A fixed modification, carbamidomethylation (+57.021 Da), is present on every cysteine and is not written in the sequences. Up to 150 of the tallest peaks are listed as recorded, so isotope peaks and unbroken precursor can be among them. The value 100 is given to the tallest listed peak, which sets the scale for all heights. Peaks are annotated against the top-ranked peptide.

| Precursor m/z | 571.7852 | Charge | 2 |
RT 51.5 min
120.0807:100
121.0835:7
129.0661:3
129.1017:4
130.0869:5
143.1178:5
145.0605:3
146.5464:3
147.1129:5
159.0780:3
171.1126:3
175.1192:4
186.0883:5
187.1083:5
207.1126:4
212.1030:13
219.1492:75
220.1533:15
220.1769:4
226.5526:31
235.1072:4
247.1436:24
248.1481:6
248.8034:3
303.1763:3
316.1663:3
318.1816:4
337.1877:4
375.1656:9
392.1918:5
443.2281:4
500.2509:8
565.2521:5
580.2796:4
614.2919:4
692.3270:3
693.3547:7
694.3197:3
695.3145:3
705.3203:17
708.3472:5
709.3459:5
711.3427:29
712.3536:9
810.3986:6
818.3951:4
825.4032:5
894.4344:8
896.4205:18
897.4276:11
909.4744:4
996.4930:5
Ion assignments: 147.1129 y1 +K, 337.1877 y2 +W[Trp->Kynurenin], 500.2509 y3 +Y, 614.2919 y4 +N, 711.3427 y5 +P, 896.4205 y7 +AN, 247.1436 b2 +FV, 318.1816 b3 +A, 129.1017 y1-H2O, 130.0869 y1-NH3, 694.3197 y5-NH3, 219.1492 a2, 143.1178 int VA-CO, 171.1126 int VA, 186.0883 int AN, 212.1030 int NP, 375.1656 int PNY, 120.0807 imm. F, 121.0835 imm. F M+1, 220.1533 a2 M+1, 248.1481 b2 M+1, 897.4276 y7 M+1
Top hit: FVANPNYW[Trp->Kynurenin]K
Confidence: 0.90
Calculated mass: 1141.5556 Da
Precursor error: +0.2 ppm
Matched intensity: 67%
Backbone bonds with an ion: 7 of 8
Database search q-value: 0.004
From protein: Peptide/nickel transport system substrate-binding protein (SAMN02745226_00411, A0A1M7S0N2)
Location: 228-236

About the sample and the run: Organism(s): Fervidobacterium gondwanense DSM 13020. Experimental condition: strain: DSM 13020; genome: CP126501. The proteins underwent trypsin digestion. Instrument = Orbitrap Exploris 480.